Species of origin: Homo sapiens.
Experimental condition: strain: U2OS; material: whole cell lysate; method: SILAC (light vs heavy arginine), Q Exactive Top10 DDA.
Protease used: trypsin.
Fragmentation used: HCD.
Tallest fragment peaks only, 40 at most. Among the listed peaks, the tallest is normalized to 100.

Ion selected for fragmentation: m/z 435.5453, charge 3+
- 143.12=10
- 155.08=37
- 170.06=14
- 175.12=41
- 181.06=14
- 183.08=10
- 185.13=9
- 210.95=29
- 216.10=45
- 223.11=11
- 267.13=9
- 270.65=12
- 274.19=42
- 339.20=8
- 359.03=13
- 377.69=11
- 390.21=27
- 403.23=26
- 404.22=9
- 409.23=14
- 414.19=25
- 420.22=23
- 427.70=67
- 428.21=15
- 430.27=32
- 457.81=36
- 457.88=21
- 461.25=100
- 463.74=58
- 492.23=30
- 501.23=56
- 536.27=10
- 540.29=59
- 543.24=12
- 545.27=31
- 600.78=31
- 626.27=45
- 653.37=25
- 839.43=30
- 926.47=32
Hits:
* SQYSGQ[Deamidated]LHEVR (firm)
Modified residues: deamidation on Q6
Molecular formula: C55H85N17O20
Precursor error: -1.2 ppm
Intensity explained: 41%
Bond coverage: 8 of 10
Measured neutral mass: 1303.614 Da
Annotation: 540.29 = y4, 463.74 = y8(2+), 216.10 = b2, 274.19 = y2, 175.12 = y1, 926.47 = y8, 545.27 = y9(2+), 600.78 = y10-NH3(2+), 839.43 = y7, 403.23 = y3, 653.37 = y5, 420.22 = y7(2+), 270.65 = y4(2+), 536.27 = y9-H2O(2+)